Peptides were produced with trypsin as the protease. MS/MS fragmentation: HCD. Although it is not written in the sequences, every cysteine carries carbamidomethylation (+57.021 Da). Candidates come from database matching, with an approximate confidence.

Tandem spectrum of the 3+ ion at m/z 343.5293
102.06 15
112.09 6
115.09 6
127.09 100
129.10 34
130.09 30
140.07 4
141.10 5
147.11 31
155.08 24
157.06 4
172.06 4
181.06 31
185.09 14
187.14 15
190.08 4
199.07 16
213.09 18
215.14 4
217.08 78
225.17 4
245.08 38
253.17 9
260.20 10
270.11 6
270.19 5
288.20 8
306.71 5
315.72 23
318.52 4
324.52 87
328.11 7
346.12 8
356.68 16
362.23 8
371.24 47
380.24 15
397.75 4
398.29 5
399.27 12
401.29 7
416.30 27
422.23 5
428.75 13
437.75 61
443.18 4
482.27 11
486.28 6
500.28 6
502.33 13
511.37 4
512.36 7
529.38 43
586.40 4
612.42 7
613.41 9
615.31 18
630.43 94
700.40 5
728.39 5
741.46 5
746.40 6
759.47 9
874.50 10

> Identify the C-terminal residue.
Lysine, K.

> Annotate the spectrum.
147.11 y1, 260.20 y2, 416.30 y3, 529.38 y4, 630.43 y5, 315.72 y5^2, 759.47 y6, 380.24 y6^2, 874.50 y7, 437.75 y7^2, 486.28 y8^2, 324.52 y8^3, 155.08 b2, 270.11 b3, 129.10 y1-18, 130.09 y1-17, 398.29 y3-18, 399.27 y3-17, 511.37 y4-18, 512.36 y4-17, 612.42 y5-18, 613.41 y5-17, 306.71 y5-18^2, 741.46 y6-18, 371.24 y6-18^2, 428.75 y7-18^2, 127.09 a2, 185.09 int PD-28, 187.14 int TL-28, 213.09 int PD, 215.14 int TL, 217.08 int DE-28, 245.08 int DE, 270.19 int LR, 328.11 int DET-18, 346.12 int DET, 443.18 int PDET, 500.28 int ETLR, 102.06 E immonium, 112.09 R-17 immonium

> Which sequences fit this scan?
GPDETLRIK, probability 0.99